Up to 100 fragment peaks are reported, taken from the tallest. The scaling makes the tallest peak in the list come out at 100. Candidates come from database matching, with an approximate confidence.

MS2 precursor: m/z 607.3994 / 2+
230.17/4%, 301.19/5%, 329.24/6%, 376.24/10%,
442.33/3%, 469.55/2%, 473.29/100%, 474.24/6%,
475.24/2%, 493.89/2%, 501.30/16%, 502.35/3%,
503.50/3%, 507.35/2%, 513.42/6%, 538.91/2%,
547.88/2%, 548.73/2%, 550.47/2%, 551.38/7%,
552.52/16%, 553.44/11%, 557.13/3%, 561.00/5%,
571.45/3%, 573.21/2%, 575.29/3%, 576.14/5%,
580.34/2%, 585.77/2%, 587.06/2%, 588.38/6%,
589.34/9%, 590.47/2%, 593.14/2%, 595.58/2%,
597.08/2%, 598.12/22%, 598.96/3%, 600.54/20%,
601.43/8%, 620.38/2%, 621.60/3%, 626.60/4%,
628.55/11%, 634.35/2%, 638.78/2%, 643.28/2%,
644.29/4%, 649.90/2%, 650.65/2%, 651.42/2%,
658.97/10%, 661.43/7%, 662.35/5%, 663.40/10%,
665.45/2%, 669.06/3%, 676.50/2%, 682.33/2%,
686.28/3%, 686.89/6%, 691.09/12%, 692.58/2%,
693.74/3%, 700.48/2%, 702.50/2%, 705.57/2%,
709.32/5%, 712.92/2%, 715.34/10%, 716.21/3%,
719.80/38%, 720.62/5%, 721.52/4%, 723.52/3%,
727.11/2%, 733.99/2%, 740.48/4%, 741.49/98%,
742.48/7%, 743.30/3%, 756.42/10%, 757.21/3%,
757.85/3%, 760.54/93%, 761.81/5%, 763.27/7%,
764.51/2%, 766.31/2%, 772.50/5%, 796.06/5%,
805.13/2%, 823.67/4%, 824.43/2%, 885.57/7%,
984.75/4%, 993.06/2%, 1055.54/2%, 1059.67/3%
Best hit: [+229.1629]-VLALDPK[+229.1629]
How sure: very likely, 85%
Other candidates: [+229.1629]-VLAIDPK[+229.1629] (long shot, 10%)
Leucine and isoleucine cannot be told apart here.
Elemental formula: C51[13C]8H102N10[15N]2O14 | Precursor mass error: -0.4 ppm | Explained intensity: 35% | Bond coverage: 6 of 6 | Neutral mass: 1212.784 Da | Stretches of unproven order: none
Labelled peaks, assuming the first: 301.19 -> a1, 329.24 -> b1, 376.24 -> y1, 442.33 -> b2, 473.29 -> y2, 474.24 -> y2 13C, 513.42 -> b3, 588.38 -> y3, 626.60 -> b4, 723.52 -> b5-H2O, 741.49 -> b5, 742.48 -> b5 13C, 772.50 -> y5, 885.57 -> y6

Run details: Derived from Homo sapiens. Experimental condition: fraction: 17. Digestion of the proteins employed trypsin. MS instrument: Orbitrap Fusion Lumos | fragmentation: CID. Fragment masses are of low resolution, good to about 0.5 m/z.